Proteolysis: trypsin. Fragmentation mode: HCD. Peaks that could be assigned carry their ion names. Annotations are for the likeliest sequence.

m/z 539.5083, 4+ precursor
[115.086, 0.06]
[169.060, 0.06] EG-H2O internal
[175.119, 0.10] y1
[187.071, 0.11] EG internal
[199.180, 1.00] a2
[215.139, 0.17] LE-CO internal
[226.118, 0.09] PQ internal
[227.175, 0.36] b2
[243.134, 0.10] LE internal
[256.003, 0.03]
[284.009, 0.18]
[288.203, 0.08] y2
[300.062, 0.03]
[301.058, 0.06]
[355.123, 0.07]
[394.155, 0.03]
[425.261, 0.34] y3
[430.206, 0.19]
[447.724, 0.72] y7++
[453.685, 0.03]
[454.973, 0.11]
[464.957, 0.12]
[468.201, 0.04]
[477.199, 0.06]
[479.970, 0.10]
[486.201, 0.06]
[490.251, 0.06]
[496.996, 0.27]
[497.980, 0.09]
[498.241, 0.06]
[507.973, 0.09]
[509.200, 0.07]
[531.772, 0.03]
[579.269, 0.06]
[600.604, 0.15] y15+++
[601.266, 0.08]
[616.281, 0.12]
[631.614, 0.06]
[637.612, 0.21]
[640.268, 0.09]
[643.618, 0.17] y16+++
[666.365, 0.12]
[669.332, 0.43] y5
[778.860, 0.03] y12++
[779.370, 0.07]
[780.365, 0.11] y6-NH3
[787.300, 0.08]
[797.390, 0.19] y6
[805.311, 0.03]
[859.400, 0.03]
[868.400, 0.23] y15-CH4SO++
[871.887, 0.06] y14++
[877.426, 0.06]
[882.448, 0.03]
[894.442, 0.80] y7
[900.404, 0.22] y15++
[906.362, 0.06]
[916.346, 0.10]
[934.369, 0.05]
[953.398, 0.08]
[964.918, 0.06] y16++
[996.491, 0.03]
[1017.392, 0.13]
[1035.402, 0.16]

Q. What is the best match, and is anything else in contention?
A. LLEGGEERM(ox)ETPQEDHLR
Match confidence: almost certain
Close rivals: none

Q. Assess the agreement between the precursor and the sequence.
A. The m/z calculates to 539.5076, so the error is +1.4 ppm.

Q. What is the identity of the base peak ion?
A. What appears at m/z 199.180 is a2, namely the first 2 residues (LL), charge 1+, minus CO.